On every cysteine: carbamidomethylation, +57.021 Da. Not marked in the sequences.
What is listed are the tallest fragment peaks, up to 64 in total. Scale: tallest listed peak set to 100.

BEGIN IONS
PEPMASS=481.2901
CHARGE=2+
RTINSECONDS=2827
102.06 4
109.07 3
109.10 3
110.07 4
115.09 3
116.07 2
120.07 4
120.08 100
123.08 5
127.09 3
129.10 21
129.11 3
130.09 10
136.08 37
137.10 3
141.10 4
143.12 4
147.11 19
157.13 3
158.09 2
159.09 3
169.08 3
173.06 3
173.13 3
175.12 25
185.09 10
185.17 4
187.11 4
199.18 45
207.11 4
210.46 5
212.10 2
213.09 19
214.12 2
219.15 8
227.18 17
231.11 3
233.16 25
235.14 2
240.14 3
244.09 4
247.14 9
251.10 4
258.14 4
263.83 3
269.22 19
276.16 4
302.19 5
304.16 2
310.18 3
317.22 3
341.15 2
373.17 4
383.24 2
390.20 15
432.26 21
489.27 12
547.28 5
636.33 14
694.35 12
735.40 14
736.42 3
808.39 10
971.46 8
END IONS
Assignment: IIVFVNEK [0.99]
Modified residues: none
Formula: C46H76N10O12
Calculated monoisotopic mass: 960.5644 Da
Error: +1.3 ppm
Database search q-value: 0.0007
Measured neutral mass: 960.566 Da
Residues whose order the peaks leave open: none
Assigned peaks: y1 = 147.11 | y2 = 276.16 | y3 = 390.20 | y4 = 489.27 | y5 = 636.33 | y6 = 735.40 | b2 = 227.18 | y1-H2O = 129.10 | y1-NH3 = 130.09 | y2-H2O = 258.14 | y3-NH3 = 373.17 | a2 = 199.18 | internal-VN = 214.12 | internal-VF-CO = 219.15 | internal-NE = 244.09 | internal-VF = 247.14 | imm. E = 102.06 | imm. F = 120.08

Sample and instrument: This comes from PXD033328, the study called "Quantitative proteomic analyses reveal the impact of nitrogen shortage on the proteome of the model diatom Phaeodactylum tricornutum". This sample is of Phaeodactylum tricornutum origin. Sample details: strain: Pt1 CCMP2561; material: cells; time: 7 days. The sample was digested using trypsin. Peptides were fragmented with HCD and the spectra were recorded on Q Exactive HF.